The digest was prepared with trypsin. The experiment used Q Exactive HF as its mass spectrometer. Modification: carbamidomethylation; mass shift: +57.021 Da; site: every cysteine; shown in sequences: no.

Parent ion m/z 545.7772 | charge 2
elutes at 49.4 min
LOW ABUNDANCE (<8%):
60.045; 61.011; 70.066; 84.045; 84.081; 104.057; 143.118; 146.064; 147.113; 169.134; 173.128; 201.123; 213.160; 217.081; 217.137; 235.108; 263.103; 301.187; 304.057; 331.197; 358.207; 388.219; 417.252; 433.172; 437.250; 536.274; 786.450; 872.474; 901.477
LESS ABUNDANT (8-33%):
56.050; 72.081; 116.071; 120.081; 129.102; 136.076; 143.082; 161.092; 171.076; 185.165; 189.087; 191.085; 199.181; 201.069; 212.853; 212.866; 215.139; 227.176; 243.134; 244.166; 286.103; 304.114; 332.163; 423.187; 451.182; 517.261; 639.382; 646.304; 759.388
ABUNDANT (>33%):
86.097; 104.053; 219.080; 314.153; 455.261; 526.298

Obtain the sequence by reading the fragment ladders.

Precursor neutral mass is 1089.540 Da (m/z 545.7772, charge state 2+).

Start at 19.018 (water plus a proton) and follow the y series from the C-terminus:
y1 147.113: +128.095 = K
y2 244.166: +97.053 = P
y3 331.197: +87.031 = S
y4 388.219: +57.022 = G
y5 517.261: +129.042 = E
y6 646.304: +129.043 = E
y7 759.388: +113.084 = L/I
y8 872.474: +113.086 = L/I
Mass difference, last y ion to MH+: 218.07 = a gap that fits A + M(+15.99), or M + S (order open)

With a proton (1.007) as the starting point, the b ladder from the N-terminus reads:
b2 219.080: +218.073 = a gap that fits A + M(+15.99), or M + S (order open)
b3 332.163: +113.083 = L/I

So far the sequence reads [gap 218.073]LLEEGSPK, with masses in place of the unread parts. Each L may be isoleucine.

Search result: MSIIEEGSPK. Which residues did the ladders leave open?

- MS: calculated 218.073, observed 218.073
Calculated mass 1089.538 Da; observed 1089.540 Da.

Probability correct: 0.99
Fragment ions:
147.113 y(1)
244.166 y(2)
331.197 y(3)
388.219 y(4)
517.261 y(5)
646.304 y(6)
759.388 y(7)
872.474 y(8)
219.080 b(2)
332.163 b(3)
129.102 y(1)-H2O
201.069 b(2)-H2O
314.153 b(3)-H2O
191.085 a(2)
173.128 SI-CO internal
199.181 II-CO internal
201.123 SI internal
215.139 IE-CO internal
227.176 II internal
243.134 IE internal
60.045 imm(S)
70.066 imm(P)
84.045 imm(E-H2O)
84.081 imm(K-NH3)
86.097 imm(L/I)
104.053 imm(M)
Probable second peptide in the scan: STDFIAPGPGK [z=2] - b(2) 189.087, y(3) 301.187, b(3) 304.114, y(4) 358.207, b(4) 451.182, y(5) 455.261, y(6) 526.298, y(7) 639.382, y(8) 786.450, y(9) 901.477